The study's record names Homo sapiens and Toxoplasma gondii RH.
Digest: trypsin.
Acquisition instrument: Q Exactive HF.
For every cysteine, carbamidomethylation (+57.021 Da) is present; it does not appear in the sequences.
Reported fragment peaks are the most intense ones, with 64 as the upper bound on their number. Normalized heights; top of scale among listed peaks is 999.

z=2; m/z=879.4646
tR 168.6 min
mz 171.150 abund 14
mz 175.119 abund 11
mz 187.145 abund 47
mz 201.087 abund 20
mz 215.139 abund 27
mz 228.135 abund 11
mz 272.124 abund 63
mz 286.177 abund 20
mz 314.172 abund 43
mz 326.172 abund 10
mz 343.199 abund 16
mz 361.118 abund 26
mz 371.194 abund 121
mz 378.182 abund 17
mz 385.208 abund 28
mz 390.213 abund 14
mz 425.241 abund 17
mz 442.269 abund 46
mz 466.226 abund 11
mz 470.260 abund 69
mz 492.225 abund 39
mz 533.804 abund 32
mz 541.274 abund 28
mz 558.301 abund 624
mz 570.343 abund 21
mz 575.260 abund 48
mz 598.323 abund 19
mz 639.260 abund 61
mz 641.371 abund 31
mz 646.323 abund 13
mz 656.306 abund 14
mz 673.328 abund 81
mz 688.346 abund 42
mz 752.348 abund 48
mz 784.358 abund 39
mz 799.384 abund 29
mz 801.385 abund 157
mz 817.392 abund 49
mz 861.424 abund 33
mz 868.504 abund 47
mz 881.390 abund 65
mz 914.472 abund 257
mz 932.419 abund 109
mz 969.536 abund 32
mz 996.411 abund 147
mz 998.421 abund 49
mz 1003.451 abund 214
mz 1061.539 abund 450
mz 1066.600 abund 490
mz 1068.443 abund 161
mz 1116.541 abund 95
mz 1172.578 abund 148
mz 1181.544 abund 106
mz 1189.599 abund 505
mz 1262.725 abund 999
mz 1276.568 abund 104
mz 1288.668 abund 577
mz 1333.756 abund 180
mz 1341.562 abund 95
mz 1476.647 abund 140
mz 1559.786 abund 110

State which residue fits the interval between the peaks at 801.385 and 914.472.
Gap of 113.087 observed, consistent with residue mass 113.084 for leucine or isoleucine (L/I).

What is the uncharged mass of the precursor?
With 1.00728 as the proton mass, (m/z − 1.00728) × 2 = 1756.915 Da.

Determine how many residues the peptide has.
16 residues long.

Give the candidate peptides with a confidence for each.
VVDGVVQFLQDPASQR (confidence 99%)

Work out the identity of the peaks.
175.119 (y1), 390.213 (y3), 558.301 (y5), 673.328 (y6), 801.385 (y7), 914.472 (y8), 1061.539 (y9), 1189.599 (y10), 1288.668 (y11), 1559.786 (y14), 314.172 (b3), 371.194 (b4), 470.260 (b5), 541.274 (y5-NH3), 656.306 (y6-NH3), 784.358 (y7-NH3), 1172.578 (y10-NH3), 171.150 (a2), 286.177 (a3), 343.199 (a4), 442.269 (a5), 228.135 (VQ internal), 272.124 (VDG internal)
Looks chimeric with: TIAECLADEIM[Oxidation]NCAK/2 at m/z 877.89, with 215.139 (b2), 378.182 (y3), 492.225 (y4), 639.260 (y5), 752.348 (y6), 881.390 (y7), 996.411 (y8)